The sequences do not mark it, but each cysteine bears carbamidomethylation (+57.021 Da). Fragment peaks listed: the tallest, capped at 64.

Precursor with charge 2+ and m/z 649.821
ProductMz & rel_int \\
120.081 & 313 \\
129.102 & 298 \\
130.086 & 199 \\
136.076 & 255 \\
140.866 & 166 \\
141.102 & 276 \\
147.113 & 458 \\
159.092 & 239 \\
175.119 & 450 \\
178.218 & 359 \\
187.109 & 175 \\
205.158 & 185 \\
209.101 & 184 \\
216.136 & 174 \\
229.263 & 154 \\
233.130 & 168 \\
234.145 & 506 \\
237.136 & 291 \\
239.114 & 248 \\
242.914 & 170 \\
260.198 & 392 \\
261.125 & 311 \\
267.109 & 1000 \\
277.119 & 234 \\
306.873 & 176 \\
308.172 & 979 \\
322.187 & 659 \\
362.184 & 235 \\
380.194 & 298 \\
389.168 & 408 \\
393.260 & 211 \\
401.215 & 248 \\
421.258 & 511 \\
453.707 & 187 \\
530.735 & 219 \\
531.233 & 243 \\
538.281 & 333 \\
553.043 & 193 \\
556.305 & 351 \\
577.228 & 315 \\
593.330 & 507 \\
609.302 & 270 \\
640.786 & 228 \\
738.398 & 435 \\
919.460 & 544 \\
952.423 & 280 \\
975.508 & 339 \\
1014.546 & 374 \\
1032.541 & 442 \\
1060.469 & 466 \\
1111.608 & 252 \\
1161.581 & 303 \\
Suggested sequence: HELWQEELSK - 99%
Chemical formula: C58H87N15O19
Calculated monoisotopic mass: 1297.6303 Da
Intensity explained: 30%
Cleavages seen: 6 of 9
Measured neutral mass: 1297.627 Da
Peaks accounted for: [(147.113, "y1"), (234.145, "y2"), (919.460, "y7"), (1032.541, "y8"), (1161.581, "y9"), (267.109, "b2"), (380.194, "b3"), (952.423, "b7"), (129.102, "y1-H2O"), (130.086, "y1-NH3"), (216.136, "y2-H2O"), (362.184, "b3-H2O"), (239.114, "a2"), (159.092, "imm(W)")]

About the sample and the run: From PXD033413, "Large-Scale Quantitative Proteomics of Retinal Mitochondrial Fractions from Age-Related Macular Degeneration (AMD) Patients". The sample was obtained from Homo sapiens. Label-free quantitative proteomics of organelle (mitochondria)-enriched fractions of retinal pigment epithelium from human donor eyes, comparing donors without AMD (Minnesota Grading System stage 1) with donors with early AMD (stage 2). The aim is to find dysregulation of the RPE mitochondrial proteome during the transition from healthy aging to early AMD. Sample conditions: material: retinal pigment epithelium, organelle-enriched fraction; clinical group: no AMD (Minnesota Grading System stage 1). Proteins were cut into peptides with trypsin. Acquisition was done on Orbitrap Fusion Lumos.